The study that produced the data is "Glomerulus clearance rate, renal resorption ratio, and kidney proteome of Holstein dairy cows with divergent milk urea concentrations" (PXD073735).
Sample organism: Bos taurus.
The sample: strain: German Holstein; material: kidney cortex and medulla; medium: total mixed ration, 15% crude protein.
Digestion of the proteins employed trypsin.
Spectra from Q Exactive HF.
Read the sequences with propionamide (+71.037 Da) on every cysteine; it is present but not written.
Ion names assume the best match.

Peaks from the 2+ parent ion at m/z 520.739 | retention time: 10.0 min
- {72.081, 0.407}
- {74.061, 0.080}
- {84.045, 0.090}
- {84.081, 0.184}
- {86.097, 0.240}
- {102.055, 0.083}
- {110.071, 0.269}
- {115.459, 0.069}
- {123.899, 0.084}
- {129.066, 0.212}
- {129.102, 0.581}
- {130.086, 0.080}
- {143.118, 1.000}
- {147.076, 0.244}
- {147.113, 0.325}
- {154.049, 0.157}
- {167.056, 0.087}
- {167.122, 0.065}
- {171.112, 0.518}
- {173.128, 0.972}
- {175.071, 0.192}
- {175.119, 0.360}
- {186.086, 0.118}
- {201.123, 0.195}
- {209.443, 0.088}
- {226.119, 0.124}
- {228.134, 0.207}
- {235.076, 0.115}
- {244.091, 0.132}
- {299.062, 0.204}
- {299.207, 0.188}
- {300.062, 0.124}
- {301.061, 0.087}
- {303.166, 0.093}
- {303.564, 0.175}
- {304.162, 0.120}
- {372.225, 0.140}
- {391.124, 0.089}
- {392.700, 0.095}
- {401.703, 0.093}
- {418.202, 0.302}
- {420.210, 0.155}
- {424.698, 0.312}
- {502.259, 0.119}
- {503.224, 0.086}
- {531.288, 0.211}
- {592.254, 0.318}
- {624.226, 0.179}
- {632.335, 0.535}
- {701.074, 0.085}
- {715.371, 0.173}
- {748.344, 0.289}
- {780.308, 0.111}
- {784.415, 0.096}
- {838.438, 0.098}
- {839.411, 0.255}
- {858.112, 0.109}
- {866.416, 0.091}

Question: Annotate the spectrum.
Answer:
mz,ion
175.119,y1
304.162,y2
418.202,y3
531.288,y4
632.335,y5
175.071,b2
715.371,y6-CH4SO
424.698,y7-H2O++
244.091,b3-H2O
391.124,b4-H2O
147.076,a2
74.061,immonium T
84.045,immonium E-H2O
86.097,immonium L/I
102.055,immonium E

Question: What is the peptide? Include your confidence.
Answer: SSSM[Oxidation]TLNER, almost certain

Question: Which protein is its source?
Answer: MGC139150 protein (MGC139150, A5D7B8), residues 623 to 631; the same sequence is also encoded elsewhere (other genes: 1).

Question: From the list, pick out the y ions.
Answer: y1, y2, y3, y4 and y5.

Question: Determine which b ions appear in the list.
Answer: b2.